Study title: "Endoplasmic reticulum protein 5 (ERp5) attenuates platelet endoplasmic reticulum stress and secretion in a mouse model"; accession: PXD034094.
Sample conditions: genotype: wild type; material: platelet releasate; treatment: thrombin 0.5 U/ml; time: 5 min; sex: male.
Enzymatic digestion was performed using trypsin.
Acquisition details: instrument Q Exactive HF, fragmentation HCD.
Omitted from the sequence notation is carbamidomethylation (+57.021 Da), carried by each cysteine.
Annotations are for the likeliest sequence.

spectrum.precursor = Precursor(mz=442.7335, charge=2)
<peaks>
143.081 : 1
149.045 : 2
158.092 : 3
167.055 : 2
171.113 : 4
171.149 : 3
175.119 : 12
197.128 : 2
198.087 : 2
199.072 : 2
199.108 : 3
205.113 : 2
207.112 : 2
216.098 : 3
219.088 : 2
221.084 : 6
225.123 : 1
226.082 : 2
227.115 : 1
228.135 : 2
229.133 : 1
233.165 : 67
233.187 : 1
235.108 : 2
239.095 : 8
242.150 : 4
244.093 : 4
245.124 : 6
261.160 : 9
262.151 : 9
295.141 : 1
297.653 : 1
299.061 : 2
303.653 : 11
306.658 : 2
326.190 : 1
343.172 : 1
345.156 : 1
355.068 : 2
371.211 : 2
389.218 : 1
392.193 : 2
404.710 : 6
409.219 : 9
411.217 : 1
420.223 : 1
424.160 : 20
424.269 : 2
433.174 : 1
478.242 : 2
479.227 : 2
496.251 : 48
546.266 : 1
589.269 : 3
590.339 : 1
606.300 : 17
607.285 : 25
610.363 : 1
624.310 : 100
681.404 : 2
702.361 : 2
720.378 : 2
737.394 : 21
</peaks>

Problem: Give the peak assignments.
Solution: {"y5": 624.310, "a2": 233.165, "y4": 496.251, "y5-NH3": 607.285, "y6": 737.394, "y1": 175.119, "y5-H2O++": 303.653, "b2": 261.160, "y3": 409.219, "y2": 262.151, "y2-NH3": 245.124, "int(LQ)": 242.150, "y1-NH3": 158.092, "int(QS)": 216.098, "int(SF-CO)": 207.112, "y3-NH3": 392.193, "int(SF)": 235.108, "b3-H2O": 371.211, "y4-NH3": 479.227, "y4-H2O": 478.242, "int(QS-H2O)": 198.087, "b3": 389.218}

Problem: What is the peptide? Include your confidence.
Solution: FLQSFSR
Match confidence: 99%